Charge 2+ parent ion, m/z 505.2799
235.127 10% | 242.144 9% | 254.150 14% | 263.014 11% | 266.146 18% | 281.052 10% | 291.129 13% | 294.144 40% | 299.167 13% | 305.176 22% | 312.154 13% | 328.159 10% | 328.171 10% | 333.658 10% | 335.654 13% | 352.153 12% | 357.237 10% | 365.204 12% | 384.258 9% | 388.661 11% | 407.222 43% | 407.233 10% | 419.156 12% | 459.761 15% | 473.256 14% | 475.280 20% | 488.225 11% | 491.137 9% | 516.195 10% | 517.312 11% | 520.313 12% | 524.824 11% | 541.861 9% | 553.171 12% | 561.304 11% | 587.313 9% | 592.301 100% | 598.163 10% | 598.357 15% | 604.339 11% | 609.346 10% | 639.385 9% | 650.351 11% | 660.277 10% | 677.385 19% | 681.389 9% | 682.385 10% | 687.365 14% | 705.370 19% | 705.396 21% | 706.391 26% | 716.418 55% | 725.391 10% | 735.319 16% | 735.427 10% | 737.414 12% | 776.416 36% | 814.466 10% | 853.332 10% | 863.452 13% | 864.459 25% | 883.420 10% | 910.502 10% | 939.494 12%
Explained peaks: 305.176 (y3), 475.280 (y5), 716.418 (y7), 910.502 (y9), 294.144 (b3), 407.233 (b4), 592.301 (b6), 705.396 (b7), 776.416 (b8), 863.452 (b9), 687.365 (b7-H2O), 266.146 (a3), 677.385 (a7), 299.167 (IQG internal)
Best candidate: VN[-17.0265]PIQGLASK (prob. 30%)
Measured neutral mass: 1008.545 Da

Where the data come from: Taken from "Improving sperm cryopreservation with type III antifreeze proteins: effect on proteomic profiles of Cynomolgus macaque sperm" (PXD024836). Cleavage enzyme: trypsin. The mass spectrometer was timsTOF Pro.